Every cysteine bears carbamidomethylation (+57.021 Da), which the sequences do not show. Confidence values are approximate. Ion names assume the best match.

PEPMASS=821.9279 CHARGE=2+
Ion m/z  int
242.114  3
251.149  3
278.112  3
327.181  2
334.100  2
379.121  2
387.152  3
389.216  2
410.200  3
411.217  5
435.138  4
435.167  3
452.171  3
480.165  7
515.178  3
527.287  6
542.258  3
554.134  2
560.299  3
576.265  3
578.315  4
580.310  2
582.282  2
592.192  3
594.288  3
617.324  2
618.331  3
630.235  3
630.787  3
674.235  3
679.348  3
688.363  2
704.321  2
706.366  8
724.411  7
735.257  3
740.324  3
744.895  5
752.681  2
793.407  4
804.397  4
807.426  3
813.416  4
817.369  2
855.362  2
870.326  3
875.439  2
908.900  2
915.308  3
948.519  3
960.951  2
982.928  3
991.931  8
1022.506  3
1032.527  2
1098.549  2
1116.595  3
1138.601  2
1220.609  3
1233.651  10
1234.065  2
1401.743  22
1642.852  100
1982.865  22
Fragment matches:
527.287: y5
948.519: y9
1233.651: y12
617.324: y12 2+
1401.743: y14
744.895: y15 2+
793.407: y16 2+
242.114: b3
410.200: b5
594.288: b7
1032.527: y10-NH3
560.299: y11-NH3 2+
576.265: b7-H2O
1098.549: b12-H2O
813.416: prec-NH3 2+
1642.852: prec
582.282: internal PAPSTQ
Proposed sequence: GPSPAPSTQPPVPSAPR
Estimated confidence: highly likely, 90%
Alternative assignments: none
Molecular formula: C72H115N21O23; Calculated mass: 1641.8475 Da; Explained intensity: 51%; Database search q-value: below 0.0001; From protein: Cyclin-G1 (CCNI2, E1BC90); Residues whose order the peaks leave open: P4-A5, P6-S7, Q9-V12, P13-R17

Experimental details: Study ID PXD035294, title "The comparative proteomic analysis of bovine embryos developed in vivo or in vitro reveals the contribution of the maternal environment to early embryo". Sample from Bos taurus. Sample details: material: pool of 4 embryos; time: 8-12 cell stage. Digested with trypsin. MS/MS acquired on timsTOF.